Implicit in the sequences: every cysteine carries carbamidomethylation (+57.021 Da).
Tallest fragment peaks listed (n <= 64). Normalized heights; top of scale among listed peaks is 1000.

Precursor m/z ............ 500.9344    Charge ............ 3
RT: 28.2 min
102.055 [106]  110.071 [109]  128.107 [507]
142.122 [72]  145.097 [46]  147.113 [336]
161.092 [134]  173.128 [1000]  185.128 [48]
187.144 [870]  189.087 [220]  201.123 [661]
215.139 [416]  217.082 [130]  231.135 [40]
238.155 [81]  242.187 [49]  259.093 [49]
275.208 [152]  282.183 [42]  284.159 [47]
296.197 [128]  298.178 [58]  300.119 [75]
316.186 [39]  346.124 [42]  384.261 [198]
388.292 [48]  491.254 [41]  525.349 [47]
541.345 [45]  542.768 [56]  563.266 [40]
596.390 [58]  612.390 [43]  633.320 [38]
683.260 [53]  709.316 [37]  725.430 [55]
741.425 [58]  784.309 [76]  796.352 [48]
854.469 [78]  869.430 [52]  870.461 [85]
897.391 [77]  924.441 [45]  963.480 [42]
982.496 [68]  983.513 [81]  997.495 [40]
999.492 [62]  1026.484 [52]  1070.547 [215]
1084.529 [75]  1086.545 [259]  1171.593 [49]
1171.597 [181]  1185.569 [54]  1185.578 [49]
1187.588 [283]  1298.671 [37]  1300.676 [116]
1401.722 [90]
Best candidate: not identified
Neutral mass: 1499.781 Da

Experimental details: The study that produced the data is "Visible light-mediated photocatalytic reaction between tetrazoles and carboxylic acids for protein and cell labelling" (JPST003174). The sample: material: aldolase protein. Protease for the digest: trypsin. Ions fragmented via HCD.